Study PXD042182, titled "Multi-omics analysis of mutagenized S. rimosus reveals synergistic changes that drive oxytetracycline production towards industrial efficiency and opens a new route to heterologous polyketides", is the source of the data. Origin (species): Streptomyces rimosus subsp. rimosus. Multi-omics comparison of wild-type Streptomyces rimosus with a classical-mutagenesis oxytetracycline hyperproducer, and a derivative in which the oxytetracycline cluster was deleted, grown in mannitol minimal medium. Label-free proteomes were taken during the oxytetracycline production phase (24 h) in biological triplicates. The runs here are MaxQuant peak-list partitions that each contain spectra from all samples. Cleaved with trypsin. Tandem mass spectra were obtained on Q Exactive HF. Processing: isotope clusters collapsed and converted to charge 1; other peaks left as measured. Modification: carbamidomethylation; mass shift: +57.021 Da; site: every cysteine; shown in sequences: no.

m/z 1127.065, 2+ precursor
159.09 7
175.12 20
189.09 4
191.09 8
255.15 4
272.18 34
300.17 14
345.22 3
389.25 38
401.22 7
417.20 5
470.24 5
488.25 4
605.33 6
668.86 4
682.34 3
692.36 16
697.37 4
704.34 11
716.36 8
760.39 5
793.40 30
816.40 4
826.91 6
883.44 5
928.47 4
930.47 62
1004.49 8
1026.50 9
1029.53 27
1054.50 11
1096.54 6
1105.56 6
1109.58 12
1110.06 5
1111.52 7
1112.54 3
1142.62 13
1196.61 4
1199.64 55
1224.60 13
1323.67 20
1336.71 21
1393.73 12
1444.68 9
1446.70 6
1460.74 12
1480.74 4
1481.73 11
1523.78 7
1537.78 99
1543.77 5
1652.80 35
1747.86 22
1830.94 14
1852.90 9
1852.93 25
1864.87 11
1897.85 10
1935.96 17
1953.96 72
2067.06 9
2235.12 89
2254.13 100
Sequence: WITSLDGSGHGLVHTSTDTLR
Probability correct: 99%
PTMs: none
Chemical formula: C97H153N29O33
Bonds covered: 18 of 20
Protein's organism: Streptomyces rimosus
Measured neutral mass: 2252.115 Da
Interpreted peaks: 159.09 imm. W; 175.12 y1; 189.09 internal TS; 272.18 a2; 300.17 b2; 389.25 y3; 401.22 b3; 417.20 internal TSLD; 470.24 b4-H2O; 488.25 b4; 605.33 y5; 668.86 y12++; 692.36 y6; 697.37 y13++; 716.36 b6; 760.39 y15-H2O++; 793.40 y7; 826.91 y16++; 883.44 y17++; 930.47 y8; 1026.50 a10; 1029.53 y9; 1054.50 b10; 1111.52 b11; 1142.62 y10; 1196.61 a12; 1199.64 y11; 1224.60 b12; 1323.67 b13; 1336.71 y12; 1393.73 y13; 1460.74 b14; 1480.74 y14; 1537.78 y15; 1543.77 b15-H2O; 1652.80 y16; 1747.86 y17-H2O; 1852.90 y18; 1864.87 b18; 1935.96 y19-H2O; 1953.96 y19; 2067.06 y20